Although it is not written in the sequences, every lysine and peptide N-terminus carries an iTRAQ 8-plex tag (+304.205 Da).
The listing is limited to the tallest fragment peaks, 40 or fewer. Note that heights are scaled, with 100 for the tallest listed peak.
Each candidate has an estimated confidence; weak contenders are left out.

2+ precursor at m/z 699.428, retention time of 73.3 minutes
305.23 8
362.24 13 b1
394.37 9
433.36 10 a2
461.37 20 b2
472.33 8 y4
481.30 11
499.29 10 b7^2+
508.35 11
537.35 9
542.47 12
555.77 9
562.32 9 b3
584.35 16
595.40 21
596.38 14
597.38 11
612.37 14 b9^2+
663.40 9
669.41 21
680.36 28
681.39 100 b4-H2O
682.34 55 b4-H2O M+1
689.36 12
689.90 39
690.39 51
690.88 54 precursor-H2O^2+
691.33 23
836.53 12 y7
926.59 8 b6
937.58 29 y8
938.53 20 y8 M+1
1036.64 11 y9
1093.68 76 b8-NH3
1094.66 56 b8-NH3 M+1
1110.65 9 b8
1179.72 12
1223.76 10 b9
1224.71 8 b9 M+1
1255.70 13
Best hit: GVTHNIALLR 99%
Theoretical neutral mass: 1396.8457 Da; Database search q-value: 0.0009; Species: Homo sapiens; Neutral mass: 1396.841 Da

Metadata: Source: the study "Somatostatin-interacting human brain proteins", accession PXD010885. Species: Homo sapiens. Sample details: material: brain frontal lobe extract; clinical group: non-dementia postmortem; extract: streptavidin affinity capture eluate with biotinylated somatostatin peptide baits; mixed baits: SST28, SST14, SST14Δ7–10 control. Proteins were digested with trypsin. The instrument in this experiment was Orbitrap Fusion ETD; ions were fragmented by CID. MS2 resolution: low (0.5 m/z tolerance).